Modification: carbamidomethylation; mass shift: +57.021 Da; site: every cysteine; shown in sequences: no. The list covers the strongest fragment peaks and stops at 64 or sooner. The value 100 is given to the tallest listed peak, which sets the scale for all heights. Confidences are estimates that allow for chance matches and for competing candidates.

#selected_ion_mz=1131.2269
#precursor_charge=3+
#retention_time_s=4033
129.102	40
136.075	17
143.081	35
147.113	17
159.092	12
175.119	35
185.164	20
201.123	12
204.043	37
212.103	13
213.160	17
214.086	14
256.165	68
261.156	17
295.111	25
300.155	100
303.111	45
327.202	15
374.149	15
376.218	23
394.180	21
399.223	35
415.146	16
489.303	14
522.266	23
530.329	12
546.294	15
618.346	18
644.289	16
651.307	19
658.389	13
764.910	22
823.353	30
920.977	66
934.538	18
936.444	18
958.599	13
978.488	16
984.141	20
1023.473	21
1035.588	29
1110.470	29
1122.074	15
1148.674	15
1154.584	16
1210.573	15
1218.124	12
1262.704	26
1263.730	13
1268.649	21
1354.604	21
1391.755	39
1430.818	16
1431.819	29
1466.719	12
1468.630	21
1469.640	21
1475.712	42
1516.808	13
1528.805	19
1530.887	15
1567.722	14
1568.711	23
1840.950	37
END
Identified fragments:
ion	m/z
immonium Y	136.075
b1	143.081
y1	175.119
b2	256.165
internal LAD	300.155
b3	327.202
internal DPSD	415.146
y4	530.329
internal PSDDTK	644.289
y5	658.389
y12(2+)	764.910
y15(2+)	920.977
y7	934.538
y16(2+)	978.488
y8	1035.588
y9	1148.674
y20(2+)	1218.124
y10	1262.704
y21(2+)	1268.649
y11	1391.755
y25-H2O(2+)	1466.719
y25(2+)	1475.712
y12	1528.805
y15	1840.950
Matches: {"(+43.01)-VLADPSDDTKGFFDPNTHENLTYLQLLER": "99%"}
Monoisotopic mass: 3390.6368 Da
Source protein: Plectin (PLEC, Q15149)
Position in protein: 2979-3007
Species: Homo sapiens
Order not fixed by the main ion series: P5-D8, K10-F13, P15-T17, Y23-L24, L26-E28

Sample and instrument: The sample was sourced from Homo sapiens. Sample conditions: clinical group: histologically normal; time: fetal; material: heart; extract: basic reversed-phase peptide fractionation; method: basic reversed-phase fractionation, LTQ Orbitrap Elite; fraction: 14. The proteins had been digested by trypsin. Method used for fragmentation: HCD.